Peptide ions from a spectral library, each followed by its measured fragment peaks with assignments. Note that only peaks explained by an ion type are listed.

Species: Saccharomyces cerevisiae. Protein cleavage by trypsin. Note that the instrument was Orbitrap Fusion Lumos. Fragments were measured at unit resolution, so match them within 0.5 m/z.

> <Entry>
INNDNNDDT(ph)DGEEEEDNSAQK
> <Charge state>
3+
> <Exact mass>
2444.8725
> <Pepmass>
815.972
Ion m/z	Int.	ion
147.1	46	y1
200.2	48	a2
211.1	22	b2-NH3
228.1	64	b2
275.2	26	y2
342.3	28	b3
346.2	41	y3
433.1	30	y4
547.3	67	y5
548.2	20	y5+i
554.3	22	b5-NH3
557.2	23	b10-H3PO4(2+)
662.3	100	y6
663.3	50	y6+i
766.3	33	y13(2+)
791.3	81	y7
792.4	29	y7+i
920.4	84	y8
921.3	45	y8+i
941.5	27	b16-H2O(2+)
1031.4	22	y9-H2O
1032.4	26	y9-NH3
1049.4	72	y9
1050.4	23	y9+i
Confidence: very strong, 99%

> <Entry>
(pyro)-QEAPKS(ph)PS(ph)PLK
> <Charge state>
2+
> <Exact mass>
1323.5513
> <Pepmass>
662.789
Ion m/z	Int.	ion
129.1	75	y1-H2O
147.2	81	y1
213.2	9	a2
260.2	51	y2
295.1	9	b3-NH3
357.2	36	y3
358.2	10	y3+i
409.4	29	b4
410.2	10	b4+i
458.3	62	y8-H3PO4(2+)
523.4	36	y5-H3PO4
606.3	27	b6-H3PO4
607.2	8	b6-H3PO4+i
614.0	100	precursor-H3PO4(2+)
621.4	14	y5
690.4	19	y6-H3PO4
818.5	10	y7-H3PO4
870.3	12	b8-H3PO4
915.5	10	y8-H3PO4
967.5	15	b9-H3PO4
968.6	11	b9-H3PO4+i
1065.4	12	b9
Confidence: very strong, 99%

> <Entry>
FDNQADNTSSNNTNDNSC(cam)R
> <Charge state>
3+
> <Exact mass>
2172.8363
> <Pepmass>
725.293
Ion m/z	Int.	ion
175.2	24	y1
235.1	33	a2
335.3	44	y2
349.2	21	a3
359.0	24	b3-H2O
505.3	22	b4
536.0	27	y4
765.2	100	y6
766.3	42	y6+i
866.3	27	y7
1000.2	20	b18(2+)
1181.5	33	y10
Confidence: very strong, 99%

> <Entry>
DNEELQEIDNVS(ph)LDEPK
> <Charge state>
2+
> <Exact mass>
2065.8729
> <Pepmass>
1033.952
Ion m/z	Int.	ion
129.1	17	y1-H2O
147.1	19	y1
202.1	14	a2
213.1	22	b2-NH3
226.1	32	y2-H2O
230.1	74	b2
244.2	100	y2
331.2	24	a3
342.1	59	b3-NH3
355.2	46	y3-H2O
359.1	58	b3
373.2	24	y3
470.2	27	b4-H2O or y4-H2O
471.1	35	b4-NH3
488.1	66	b4
489.2	16	b4+i
583.2	27	b5-H2O
601.2	25	b5
670.3	38	y6-H3PO4
671.5	18	y6-H3PO4+i
769.4	29	y7-H3PO4
770.4	15	y7-H3PO4+i
883.5	23	y8-H3PO4
963.5	15	y8-H2O
964.4	16	y8-NH3
998.5	68	y9-H3PO4
999.5	20	y9-H3PO4+i
1111.6	44	y10-H3PO4
1112.6	34	y10-H3PO4+i
1240.6	43	y11-H3PO4
1241.6	22	y11-H3PO4+i
Confidence: very strong, 99%